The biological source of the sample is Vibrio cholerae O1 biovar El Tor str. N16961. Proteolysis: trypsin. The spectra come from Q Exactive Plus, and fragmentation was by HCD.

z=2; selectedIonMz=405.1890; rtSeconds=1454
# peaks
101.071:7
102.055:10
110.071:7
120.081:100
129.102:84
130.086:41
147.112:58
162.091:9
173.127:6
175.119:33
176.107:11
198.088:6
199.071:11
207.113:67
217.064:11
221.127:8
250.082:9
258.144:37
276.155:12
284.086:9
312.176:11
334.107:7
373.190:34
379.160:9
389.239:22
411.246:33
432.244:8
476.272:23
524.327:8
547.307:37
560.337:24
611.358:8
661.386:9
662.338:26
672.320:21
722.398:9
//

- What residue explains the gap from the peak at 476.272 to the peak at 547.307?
  Gap: 71.035 | Match: alanine (A) | Residue mass: 71.037

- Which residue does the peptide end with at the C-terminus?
  That is lysine (K).

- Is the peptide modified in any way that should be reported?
  Yes. The peptide carries the following: oxidation on M1.

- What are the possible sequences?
  * M(+15.99)DASIEK (prob. 0.99)

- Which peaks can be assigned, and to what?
  y1 = 147.112, y2 = 276.155, y3 = 389.239, y4 = 476.272, y5 = 547.307, y6 = 662.338, b3 = 334.107, y1-18 = 129.102, y1-17 = 130.086, y2-18 = 258.144, b2-64 = 199.071, prec-64^2 = 373.190, Imm-E = 102.055

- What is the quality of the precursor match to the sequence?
  Error -0.3 ppm vs. calculated m/z 405.1891.

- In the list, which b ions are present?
  b3.

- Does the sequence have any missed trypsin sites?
  No site was missed.

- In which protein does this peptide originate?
  Hemagglutinin/protease regulatory protein (hapR, A0A655XL55), residues 1 to 7.